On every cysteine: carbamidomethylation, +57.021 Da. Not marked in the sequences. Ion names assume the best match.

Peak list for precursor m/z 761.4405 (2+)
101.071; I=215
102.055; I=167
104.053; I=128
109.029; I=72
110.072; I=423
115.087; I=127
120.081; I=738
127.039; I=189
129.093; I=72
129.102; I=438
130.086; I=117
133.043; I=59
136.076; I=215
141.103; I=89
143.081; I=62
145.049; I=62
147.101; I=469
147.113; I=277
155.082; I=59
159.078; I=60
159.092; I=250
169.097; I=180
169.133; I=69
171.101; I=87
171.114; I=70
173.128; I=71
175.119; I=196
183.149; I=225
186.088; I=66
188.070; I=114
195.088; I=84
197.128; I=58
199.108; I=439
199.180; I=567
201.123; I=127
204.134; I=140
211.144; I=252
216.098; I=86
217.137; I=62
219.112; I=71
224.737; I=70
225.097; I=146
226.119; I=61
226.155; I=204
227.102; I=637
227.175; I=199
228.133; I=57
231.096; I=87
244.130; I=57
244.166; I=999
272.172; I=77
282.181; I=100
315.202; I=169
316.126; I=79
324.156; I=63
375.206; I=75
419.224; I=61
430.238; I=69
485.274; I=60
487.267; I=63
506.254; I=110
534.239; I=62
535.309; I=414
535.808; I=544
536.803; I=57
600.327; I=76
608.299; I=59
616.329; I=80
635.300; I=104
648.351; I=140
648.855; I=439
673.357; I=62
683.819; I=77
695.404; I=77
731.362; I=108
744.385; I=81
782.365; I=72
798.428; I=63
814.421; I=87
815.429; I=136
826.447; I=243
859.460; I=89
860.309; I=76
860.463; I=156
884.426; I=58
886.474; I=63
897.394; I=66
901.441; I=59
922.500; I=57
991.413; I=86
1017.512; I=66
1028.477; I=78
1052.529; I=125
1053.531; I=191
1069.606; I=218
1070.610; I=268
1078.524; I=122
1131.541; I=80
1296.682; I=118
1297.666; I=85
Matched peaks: 244.17 = y2 | 199.18 = a2 | 535.81 = y10^2+ 13C | 129.10 = y1-H2O | 535.31 = y10^2+ | 147.11 = y1 | 1070.61 = y10 13C | 1069.61 = y10 | 226.16 = y2-H2O | 227.18 = b2 | 102.06 = immonium E | 648.35 = y12^2+ | 104.05 = immonium M | 130.09 = y1-NH3 | 375.21 = y3 | 430.24 = y8^2+ | 324.16 = PEP internal
Candidate peptides: {"LLPEPIKDVAAMPK": 0.99}
Modifications: none | Monoisotopic mass: 1520.8636 Da | Precursor error: +1.8 ppm | Taxon: Chlamydomonas reinhardtii | Precursor neutral mass: 1520.866 Da | Order taken from the database: P3-E4, P5-I6, K7-A11

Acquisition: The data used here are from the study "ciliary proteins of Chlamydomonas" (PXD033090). The sample under study is from Chlamydomonas reinhardtii. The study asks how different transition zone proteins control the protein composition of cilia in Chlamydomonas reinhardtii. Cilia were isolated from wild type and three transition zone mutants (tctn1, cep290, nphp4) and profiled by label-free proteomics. Recorded for this sample: strain: 21gr (CC-1690, mt+); genotype: wild type; material: cilia. Digested with trypsin. Instrument and fragmentation method: Q Exactive HF, HCD.